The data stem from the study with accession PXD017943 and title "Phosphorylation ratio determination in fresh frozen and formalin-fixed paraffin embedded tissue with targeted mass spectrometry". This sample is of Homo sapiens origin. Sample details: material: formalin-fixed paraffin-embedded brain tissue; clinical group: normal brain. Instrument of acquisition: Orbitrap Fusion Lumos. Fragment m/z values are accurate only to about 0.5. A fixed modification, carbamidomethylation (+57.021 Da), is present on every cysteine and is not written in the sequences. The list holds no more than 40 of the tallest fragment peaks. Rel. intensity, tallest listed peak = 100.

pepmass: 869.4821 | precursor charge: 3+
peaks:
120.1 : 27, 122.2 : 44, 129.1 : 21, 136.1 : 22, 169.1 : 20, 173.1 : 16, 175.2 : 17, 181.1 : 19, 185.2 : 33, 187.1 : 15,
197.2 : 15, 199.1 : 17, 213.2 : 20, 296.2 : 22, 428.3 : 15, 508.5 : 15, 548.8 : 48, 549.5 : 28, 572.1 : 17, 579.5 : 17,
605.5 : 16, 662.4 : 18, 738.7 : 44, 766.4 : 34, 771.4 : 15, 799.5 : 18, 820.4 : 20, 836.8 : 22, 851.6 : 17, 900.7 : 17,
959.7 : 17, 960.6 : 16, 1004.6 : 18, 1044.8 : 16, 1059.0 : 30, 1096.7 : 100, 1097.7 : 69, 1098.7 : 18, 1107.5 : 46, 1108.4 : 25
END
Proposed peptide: none found